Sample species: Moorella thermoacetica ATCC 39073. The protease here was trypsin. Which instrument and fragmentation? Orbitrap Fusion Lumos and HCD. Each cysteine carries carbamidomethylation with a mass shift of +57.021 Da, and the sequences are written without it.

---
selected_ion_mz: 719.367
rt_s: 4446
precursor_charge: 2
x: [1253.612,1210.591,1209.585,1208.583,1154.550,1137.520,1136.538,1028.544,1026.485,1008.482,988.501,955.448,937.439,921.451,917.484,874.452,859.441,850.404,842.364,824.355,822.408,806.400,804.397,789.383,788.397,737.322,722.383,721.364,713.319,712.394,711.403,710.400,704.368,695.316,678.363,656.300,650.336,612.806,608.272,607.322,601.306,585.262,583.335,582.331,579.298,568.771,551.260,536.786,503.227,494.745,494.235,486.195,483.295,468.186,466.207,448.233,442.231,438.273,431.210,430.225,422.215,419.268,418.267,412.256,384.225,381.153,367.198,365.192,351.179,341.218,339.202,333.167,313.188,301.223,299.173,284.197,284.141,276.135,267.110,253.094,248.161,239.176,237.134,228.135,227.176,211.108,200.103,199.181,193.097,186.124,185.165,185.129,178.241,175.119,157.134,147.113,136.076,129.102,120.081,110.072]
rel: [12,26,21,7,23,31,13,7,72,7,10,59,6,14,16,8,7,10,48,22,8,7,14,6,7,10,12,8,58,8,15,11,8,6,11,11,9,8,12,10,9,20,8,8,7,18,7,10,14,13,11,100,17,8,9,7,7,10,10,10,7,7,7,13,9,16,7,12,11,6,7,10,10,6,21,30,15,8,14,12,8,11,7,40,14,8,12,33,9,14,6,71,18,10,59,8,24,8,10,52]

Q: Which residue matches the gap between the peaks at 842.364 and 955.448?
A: gap=113.084; residue=leucine or isoleucine (L/I); residue mass=113.084

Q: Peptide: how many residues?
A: The peptide has 15 residues.

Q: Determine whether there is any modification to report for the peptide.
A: None to report.

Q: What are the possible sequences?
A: ALVQALEGAVHGGES 0.90

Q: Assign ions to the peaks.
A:
486.195  y5+
585.262  y6+
656.300  y7+
713.319  y8+
842.364  y9+
955.448  y10+
1026.485  y11+
1154.550  y12+
1253.612  y13+
185.129  b2+
284.197  b3+
412.256  b4+
483.295  b5+
468.186  y5-H2O+
695.316  y8-H2O+
824.355  y9-H2O+
937.439  y10-H2O+
1008.482  y11-H2O+
1136.538  y12-H2O+
1137.520  y12-NH3+
568.771  y12-H2O++
157.134  a2+
200.103  int QA
228.135  int VQ
237.134  int VH
299.173  int VQA
313.188  int QAL
341.218  int LVQ
351.179  int VHGG
365.192  int GAVH
381.153  int HGGE
442.231  int QALE
110.072  immonium H